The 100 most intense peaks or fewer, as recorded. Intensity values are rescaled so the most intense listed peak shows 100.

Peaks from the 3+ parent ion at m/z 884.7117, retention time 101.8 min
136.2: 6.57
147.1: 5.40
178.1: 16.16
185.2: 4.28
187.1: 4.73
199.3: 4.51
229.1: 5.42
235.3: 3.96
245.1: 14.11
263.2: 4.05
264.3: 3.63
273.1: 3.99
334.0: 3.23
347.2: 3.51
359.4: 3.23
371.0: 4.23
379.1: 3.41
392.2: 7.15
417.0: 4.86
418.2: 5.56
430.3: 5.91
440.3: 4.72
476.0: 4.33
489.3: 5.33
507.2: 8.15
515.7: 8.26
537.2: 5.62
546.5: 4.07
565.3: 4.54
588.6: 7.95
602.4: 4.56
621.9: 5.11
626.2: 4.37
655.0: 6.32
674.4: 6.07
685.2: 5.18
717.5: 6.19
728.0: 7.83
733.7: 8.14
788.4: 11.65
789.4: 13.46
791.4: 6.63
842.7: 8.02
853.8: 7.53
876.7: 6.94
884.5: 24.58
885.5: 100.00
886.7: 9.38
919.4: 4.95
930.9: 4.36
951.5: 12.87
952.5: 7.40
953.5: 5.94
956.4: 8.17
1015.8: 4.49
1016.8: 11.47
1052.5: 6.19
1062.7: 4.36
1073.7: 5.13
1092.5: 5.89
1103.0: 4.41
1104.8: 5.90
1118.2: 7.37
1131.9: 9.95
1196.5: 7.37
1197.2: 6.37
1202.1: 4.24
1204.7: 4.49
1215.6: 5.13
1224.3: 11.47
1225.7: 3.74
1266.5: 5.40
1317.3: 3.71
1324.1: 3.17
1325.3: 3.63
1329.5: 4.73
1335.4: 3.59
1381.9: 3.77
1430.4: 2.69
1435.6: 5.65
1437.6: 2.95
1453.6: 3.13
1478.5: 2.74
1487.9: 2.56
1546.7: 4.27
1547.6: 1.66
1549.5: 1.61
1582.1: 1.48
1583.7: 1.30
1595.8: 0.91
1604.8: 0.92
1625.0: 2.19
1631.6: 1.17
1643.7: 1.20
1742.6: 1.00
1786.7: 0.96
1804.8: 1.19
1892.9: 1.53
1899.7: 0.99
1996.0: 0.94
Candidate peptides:
1) (ac)-YGEDDSFNHGC(cam)EFTYADLAGTIK - fairly confident
Monoisotopic mass: 2651.1122 Da; Explained intensity: 26%; Backbone bonds with an ion: 15 of 22; Source protein: Apolipoprotein B-100 (apoba, A0A8N7T7N7); Location: 1798-1820; Measured neutral mass: 2651.113 Da; Order not shown by the fragments: S6-E12, G20-T21
Identified fragments: 136.2 -> imm. Y | 147.1 -> y(1) | 178.1 -> a(1) | 235.3 -> a(2) | 245.1 -> b(2)-H2O or y(5)^2 | 263.2 -> b(2) | 359.4 -> y(7)^2 | 392.2 -> b(3) | 418.2 -> y(4) | 489.3 -> y(5) | 507.2 -> b(4) | 602.4 -> y(6) | 717.5 -> y(7) | 788.4 -> y(8) | 951.5 -> y(9) | 952.5 -> y(9) M+1 | 1015.8 -> y(18)^2 | 1052.5 -> y(10) | 1073.7 -> y(19)^2 | 1118.2 -> b(19)^2 | 1197.2 -> b(21)^2 | 1224.3 -> y(22)^2 | 1453.6 -> b(12)

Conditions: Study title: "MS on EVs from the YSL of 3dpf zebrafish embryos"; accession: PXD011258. The sample was prepared from Danio rerio. Experimental condition: material: extracellular vesicles. Digested with trypsin. Spectra were acquired by HCD fragmentation; the instrument was LTQ Orbitrap. Fragment masses are of low resolution, good to about 0.5 m/z.